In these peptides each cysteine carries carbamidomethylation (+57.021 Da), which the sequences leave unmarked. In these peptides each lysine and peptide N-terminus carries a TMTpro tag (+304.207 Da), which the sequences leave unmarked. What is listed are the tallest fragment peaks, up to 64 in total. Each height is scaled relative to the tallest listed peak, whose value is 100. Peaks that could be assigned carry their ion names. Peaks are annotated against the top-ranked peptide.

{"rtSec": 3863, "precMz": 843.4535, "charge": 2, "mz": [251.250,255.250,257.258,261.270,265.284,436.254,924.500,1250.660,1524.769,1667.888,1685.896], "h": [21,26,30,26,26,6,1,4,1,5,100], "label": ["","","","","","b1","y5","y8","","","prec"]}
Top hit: MPTQSEEQK
Certainty: 90%
Runners-up: none found
Chemical formula: C59[13C]14H122N14[15N]4O24S
Calculated monoisotopic mass: 1684.8951 Da
Intensity explained: 45%
Precursor neutral mass: 1684.892 Da
Residues whose order the peaks leave open: P2-Q4, S5-K9

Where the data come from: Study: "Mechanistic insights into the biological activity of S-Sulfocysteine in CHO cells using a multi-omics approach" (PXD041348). Species sampled: Cricetulus griseus. The study examines how S-sulfocysteine, a cysteine derivative used in feeds, is taken up and metabolized by antibody-producing CHO-K1 GS cells during a fed-batch process. Cells fed cysteine or S-sulfocysteine were sampled over culture days for metabolomics and TMT-based proteomics. These runs are high-pH fractions of one TMT-multiplexed day-10 proteome sample. Recorded for this sample: run type: fraction series; strain: CHO-K1 GS; material: cells; extract: tryptic peptides, high pH reversed-phase fraction; fraction: fraction 2. Digest: trypsin. These spectra were measured on timsTOF Pro.